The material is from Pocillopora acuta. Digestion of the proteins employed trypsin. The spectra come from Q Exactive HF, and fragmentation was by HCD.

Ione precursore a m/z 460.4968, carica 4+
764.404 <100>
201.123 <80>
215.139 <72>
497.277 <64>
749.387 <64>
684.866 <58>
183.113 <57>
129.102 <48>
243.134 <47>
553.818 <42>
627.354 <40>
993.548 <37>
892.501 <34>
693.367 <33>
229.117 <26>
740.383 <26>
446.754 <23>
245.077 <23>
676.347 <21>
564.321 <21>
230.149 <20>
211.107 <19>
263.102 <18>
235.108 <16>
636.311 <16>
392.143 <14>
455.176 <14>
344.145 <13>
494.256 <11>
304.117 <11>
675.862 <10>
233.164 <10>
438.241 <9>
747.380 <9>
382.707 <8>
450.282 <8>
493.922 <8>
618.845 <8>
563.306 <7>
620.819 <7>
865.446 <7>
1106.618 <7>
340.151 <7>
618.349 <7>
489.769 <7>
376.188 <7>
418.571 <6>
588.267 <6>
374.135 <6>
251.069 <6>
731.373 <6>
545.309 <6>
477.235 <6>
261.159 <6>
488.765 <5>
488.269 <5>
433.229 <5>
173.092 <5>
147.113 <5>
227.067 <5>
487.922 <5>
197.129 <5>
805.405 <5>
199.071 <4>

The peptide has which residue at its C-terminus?
K (lysine).

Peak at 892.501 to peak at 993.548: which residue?
Observed 101.047, residue mass 101.048, matched to threonine (T).

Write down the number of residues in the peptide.
The peptide has 15 residues.

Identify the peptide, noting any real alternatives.
IEVEDFLTKAENFRK 99%

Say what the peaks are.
[(129.102, "y1-H2O"), (147.113, "y1"), (201.123, "int(EV-CO)"), (211.107, "int(EV-H2O)"), (215.139, "a2"), (227.067, "int(ED-H2O)"), (229.117, "int(EV)"), (230.149, "int(TK)"), (233.164, "int(FL-CO)"), (235.108, "int(DF-CO)"), (243.134, "b2"), (245.077, "int(ED)"), (261.159, "int(FL)"), (263.102, "int(DF)"), (344.145, "int(VED)"), (374.135, "int(EDF-H2O)"), (376.188, "int(DFL)"), (382.707, "y6++"), (392.143, "int(EDF)"), (418.571, "y10+++"), (438.241, "y7-NH3++"), (446.754, "y7++"), (450.282, "y3"), (477.235, "int(DFLT)"), (488.269, "y8-H2O++"), (488.765, "y8-NH3++"), (497.277, "y8++"), (545.309, "y9-NH3++"), (553.818, "y9++"), (564.321, "y4"), (618.349, "y10-H2O++"), (618.845, "y10-NH3++"), (627.354, "y10++"), (675.862, "y11-H2O++"), (676.347, "y5-NH3"), (684.866, "y11++"), (693.367, "y5"), (740.383, "y12-H2O++"), (747.380, "y6-NH3"), (749.387, "y12++"), (764.404, "y6"), (892.501, "y7"), (993.548, "y8")]

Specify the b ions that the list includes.
b2.